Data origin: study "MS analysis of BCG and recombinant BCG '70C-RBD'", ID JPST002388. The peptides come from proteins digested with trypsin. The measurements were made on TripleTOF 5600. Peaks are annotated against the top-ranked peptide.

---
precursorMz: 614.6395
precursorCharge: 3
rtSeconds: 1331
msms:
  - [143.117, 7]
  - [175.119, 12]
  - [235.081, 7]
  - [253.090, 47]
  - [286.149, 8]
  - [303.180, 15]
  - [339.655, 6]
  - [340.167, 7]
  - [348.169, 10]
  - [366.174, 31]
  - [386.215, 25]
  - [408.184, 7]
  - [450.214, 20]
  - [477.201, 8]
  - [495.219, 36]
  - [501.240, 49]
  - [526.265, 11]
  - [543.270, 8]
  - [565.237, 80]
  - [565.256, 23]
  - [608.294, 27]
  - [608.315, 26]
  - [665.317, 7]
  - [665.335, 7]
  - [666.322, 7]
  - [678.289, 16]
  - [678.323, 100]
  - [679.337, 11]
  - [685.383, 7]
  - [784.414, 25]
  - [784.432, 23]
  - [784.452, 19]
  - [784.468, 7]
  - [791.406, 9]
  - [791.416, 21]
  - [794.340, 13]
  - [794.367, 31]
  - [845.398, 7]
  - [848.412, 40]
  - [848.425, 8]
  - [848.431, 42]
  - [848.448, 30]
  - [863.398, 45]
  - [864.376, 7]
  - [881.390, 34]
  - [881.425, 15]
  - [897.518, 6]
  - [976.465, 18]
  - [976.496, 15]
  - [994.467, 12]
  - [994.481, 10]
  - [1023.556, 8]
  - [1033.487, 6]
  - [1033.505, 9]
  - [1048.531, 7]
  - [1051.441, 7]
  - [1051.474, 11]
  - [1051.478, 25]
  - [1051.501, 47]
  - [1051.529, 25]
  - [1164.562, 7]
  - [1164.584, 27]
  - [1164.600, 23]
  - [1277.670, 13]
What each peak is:
  175.119 y1
  303.180 y2
  450.214 y3
  565.237 y4
  678.323 y5
  791.406 y6
  848.431 y7
  1048.531 y9
  253.090 b2
  366.174 b3
  495.219 b4
  608.294 b5
  665.317 b6
  794.367 b7
  881.390 b8
  994.481 b9
  1051.501 b10
  526.265 b10²⁺
  1164.584 b11
  1277.670 b12
  286.149 y2-NH3
  386.215 y3-CH4SO
  501.240 y4-CH4SO
  784.432 y7-CH4SO
  897.518 y8-CH4SO
  665.335 y12-H2O²⁺
  235.081 b2-H2O
  348.169 b3-H2O
  477.201 b4-H2O
  863.398 b8-H2O
  976.465 b9-H2O
  1033.487 b10-H2O
Best candidate: DHLELGESLGLIDM[Oxidation]QR (confidence 99%)
PTMs: oxidation on M14; Precursor mass error: -1.2 ppm; Share of listed intensity explained: 64%; Observed mass: 1840.897 Da